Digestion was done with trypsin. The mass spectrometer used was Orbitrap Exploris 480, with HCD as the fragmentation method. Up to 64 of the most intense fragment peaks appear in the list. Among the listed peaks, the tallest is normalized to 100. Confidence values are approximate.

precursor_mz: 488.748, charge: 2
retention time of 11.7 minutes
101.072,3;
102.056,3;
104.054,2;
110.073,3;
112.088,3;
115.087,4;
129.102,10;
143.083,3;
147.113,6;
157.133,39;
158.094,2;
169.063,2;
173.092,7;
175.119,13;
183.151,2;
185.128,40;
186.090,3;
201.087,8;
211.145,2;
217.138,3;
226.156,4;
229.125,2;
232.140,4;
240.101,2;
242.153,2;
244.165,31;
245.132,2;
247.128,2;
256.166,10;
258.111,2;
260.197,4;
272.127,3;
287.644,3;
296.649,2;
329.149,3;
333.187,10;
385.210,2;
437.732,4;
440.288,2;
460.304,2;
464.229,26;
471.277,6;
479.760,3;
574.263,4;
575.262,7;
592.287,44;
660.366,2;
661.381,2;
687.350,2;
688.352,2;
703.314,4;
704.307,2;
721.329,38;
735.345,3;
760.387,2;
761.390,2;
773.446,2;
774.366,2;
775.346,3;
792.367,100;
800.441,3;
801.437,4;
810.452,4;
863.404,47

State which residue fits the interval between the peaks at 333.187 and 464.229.
They sit 131.042 apart, and that matches methionine (M) (residue mass 131.040).

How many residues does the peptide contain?
9 residues long.

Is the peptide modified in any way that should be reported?
Nope.

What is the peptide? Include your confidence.
LAAEQMTRG (prob. 99%)

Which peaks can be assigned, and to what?
mz,ion
232.140,y2 +RG
333.187,y3 +T
464.229,y4 +M
592.287,y5 +Q
296.649,y5++
721.329,y6 +E
792.367,y7 +A
863.404,y8 +A
185.128,b2 +LA
256.166,b3 +A
385.210,b4 +E
575.262,y5-NH3
287.644,y5-H2O++
703.314,y6-H2O
704.307,y6-NH3
775.346,y7-NH3
157.133,a2
173.092,int AE-CO
201.087,int AE
258.111,int EQ
101.072,imm(Q)
102.056,imm(E)
104.054,imm(M)
112.088,imm(R-NH3)